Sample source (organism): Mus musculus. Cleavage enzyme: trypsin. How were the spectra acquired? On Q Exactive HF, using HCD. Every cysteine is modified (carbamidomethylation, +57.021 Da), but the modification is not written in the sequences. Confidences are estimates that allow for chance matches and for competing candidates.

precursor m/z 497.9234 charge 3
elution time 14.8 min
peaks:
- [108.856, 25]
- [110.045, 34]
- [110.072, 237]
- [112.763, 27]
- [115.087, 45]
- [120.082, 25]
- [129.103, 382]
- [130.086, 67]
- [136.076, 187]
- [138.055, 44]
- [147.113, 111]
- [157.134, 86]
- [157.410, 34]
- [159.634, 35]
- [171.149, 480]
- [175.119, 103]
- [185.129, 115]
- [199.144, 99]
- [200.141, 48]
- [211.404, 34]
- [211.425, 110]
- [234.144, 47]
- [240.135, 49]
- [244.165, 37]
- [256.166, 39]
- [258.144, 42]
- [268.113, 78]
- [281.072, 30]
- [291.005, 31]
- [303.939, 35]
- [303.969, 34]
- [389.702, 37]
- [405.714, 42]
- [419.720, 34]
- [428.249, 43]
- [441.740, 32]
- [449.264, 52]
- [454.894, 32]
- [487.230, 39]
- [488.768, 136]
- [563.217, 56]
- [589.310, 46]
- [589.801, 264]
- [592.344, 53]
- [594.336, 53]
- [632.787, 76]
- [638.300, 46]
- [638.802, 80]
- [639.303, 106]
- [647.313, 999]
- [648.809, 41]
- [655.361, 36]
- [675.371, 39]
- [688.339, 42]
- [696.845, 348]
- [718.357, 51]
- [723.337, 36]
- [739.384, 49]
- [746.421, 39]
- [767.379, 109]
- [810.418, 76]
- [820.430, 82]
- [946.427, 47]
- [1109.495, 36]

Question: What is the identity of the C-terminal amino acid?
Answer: R, arginine.

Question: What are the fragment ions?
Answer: y1 +R (175.119), y5 (594.336), y7 +PE (820.430), y8^2 +R (488.768), y10^2 +SD (589.801), y11^2 +D (647.313), y12^2 +V (696.845), b2 +VV (199.144), y11-NH3^2 (638.802), y12-NH3^2 (688.339), a2 (171.149), immonium F (120.082), y11-NH3^2 M+1 (639.303)

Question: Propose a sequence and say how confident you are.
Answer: VVDSDRPEGSKFR
Chance of being right: 99%
Probable second peptide in the scan: ALAM[Oxidation]GYKPK, charge 2, m/z 497.77; its peaks: y1 (147.113), b2 (185.129), y2 (244.165), b3 (256.166), y5 (592.344), y6 (739.384), y7 (810.418)